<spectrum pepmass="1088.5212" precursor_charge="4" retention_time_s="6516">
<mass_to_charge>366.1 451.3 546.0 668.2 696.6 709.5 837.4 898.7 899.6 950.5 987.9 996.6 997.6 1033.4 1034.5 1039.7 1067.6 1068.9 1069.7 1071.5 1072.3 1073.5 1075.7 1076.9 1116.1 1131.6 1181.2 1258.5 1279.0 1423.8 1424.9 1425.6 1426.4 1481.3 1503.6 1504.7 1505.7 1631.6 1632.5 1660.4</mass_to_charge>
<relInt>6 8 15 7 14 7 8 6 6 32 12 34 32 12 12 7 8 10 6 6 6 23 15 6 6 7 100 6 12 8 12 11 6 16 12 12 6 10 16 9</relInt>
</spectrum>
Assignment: (+304.21)-YEDYSELGELPPRS(+79.97)PLEPVC(+57.02)EDGPFGPVQEEK(+304.21)
Probability correct: 90%
PTMs: a TMTpro tag on the N-terminus, phosphorylation on S14, carbamidomethylation on C20 and a TMTpro tag on K32; Elemental formula: C178[13C]14H291N40[15N]4O66PS; Precursor error: -0.4 ppm; Explained intensity: 49%; Cleavages seen: 12 of 31; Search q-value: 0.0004; Protein's organism: Mus musculus; Precursor neutral mass: 4350.056 Da; Stretches of unproven order: Y1-E9, P11-L16, P18-V19, C20-D22, P24-F25, P27-V28
Interpreted peaks: y15++ 996.6, y22+++ 950.5, y7-NH3+ or b6-H2O+ 1073.5, y23++ 1481.3, y7++ 546.0, y10++ 696.6, b10+ 13C 1504.7, y22++ 1424.9, b10+ 1503.6, y23+++ 987.9, b19++ or y20-H3PO4++ 1279.0, y6+ 1033.4, b25++ 1631.6, y4+ 837.4, y1+ 451.3, y3+ 709.5, y9++ 668.2, b17-H3PO4++ 1131.6, b16++ 1116.1, y13++ 898.7

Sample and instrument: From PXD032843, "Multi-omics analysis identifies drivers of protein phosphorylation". Material from Mus musculus was analysed. Cleavage enzyme: trypsin. Fragmentation mode: CID. MS2 resolution: low (0.5 m/z tolerance).